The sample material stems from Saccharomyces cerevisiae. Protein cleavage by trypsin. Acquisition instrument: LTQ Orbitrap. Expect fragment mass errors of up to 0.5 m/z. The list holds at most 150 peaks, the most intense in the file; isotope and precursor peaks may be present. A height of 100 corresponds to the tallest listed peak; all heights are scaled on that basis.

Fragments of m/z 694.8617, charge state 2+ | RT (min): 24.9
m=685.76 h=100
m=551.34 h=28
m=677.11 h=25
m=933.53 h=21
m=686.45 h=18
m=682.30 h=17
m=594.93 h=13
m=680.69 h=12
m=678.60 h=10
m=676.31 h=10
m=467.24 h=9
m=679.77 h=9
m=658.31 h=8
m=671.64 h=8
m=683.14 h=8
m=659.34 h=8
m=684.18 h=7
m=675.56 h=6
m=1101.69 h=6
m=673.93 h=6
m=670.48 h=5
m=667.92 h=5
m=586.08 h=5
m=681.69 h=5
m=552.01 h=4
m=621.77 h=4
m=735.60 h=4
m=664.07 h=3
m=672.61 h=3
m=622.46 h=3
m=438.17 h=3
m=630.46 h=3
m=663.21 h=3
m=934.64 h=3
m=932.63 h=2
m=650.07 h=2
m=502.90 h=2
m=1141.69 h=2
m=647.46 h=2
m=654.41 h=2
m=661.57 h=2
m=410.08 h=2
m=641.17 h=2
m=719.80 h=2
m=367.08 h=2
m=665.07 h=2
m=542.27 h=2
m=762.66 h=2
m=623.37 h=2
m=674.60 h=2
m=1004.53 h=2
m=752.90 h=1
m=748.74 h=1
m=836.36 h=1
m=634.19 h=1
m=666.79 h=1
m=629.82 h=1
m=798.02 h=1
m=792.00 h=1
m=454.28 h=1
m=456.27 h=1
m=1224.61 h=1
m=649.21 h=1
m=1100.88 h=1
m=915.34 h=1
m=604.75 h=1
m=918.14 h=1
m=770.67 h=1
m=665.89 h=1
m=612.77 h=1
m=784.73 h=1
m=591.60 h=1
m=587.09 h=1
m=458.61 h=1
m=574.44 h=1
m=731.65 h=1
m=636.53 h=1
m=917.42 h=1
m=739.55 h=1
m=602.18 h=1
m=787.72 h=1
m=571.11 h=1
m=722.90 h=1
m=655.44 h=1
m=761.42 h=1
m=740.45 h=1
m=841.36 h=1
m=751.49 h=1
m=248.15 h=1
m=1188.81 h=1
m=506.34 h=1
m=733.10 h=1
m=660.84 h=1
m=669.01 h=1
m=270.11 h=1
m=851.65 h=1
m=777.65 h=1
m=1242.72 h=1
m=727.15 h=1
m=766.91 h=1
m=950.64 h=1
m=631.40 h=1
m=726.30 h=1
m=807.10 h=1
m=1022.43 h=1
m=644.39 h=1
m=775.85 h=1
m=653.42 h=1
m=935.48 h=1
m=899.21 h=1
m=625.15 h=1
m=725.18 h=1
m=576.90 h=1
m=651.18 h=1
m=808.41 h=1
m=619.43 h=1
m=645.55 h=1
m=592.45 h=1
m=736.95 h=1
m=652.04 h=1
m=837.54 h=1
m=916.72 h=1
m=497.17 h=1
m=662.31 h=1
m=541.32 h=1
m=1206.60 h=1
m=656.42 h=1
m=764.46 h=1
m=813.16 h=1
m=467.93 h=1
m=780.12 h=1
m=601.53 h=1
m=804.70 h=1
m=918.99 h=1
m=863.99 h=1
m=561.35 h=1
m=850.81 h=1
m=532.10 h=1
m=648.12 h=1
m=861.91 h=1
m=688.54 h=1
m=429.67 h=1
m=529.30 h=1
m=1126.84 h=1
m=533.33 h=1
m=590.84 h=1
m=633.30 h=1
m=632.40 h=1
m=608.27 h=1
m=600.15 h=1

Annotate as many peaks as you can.
438.17 b5-18
467.24 y9^2+
551.34 y11^2+
594.93 y12^2+
630.46 y13^2+
654.41 b7
655.44 b7 isotope
661.57 y6-17
678.60 y6
685.76 precursor-18^2+
735.60 y7
933.53 y9
934.64 y9 isotope
1101.69 y11

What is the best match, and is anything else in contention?
EASPAPTGSHSLTK(+6.02) (very strong, 99%)

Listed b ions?
b7.

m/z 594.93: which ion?
You are looking at y12^2+ at m/z 594.93, which corresponds to the last 12 residues (SPAPTGSHSLTK), charge 2+.

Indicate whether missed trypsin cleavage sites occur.
Missed sites: 0.

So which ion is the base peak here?
Identity of m/z 685.76: precursor-18^2+ - the whole peptide after loss of water.